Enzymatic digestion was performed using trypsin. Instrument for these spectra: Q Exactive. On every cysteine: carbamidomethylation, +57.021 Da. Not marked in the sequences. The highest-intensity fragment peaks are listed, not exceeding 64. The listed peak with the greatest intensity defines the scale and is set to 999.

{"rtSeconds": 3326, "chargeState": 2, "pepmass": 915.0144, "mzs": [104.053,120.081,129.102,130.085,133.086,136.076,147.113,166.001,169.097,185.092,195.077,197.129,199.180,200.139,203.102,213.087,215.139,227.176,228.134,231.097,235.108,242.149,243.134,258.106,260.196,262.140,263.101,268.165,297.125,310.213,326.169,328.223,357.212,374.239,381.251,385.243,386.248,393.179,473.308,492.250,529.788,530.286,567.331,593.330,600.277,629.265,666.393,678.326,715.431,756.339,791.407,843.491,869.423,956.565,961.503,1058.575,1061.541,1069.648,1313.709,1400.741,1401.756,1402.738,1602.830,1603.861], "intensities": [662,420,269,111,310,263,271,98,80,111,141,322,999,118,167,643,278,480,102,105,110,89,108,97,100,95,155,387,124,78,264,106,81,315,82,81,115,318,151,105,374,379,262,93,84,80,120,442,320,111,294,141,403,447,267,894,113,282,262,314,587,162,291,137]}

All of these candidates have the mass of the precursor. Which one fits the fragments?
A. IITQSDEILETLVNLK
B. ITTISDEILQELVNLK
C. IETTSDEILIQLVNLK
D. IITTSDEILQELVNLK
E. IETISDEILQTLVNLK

Answer D: IITTSDEILQELVNLK.

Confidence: 0.99
Peak identities:
y1-H2O	129.102
y1-NH3	130.085
y1	147.113
a2	199.180
b2	227.176
y2	260.196
b3-H2O	310.213
b3	328.223
y3-NH3	357.212
y3	374.239
y4	473.308
y6	715.431
y7	843.491
y8	956.565
y9	1069.648
y11	1313.709
y12	1400.741
y14	1602.830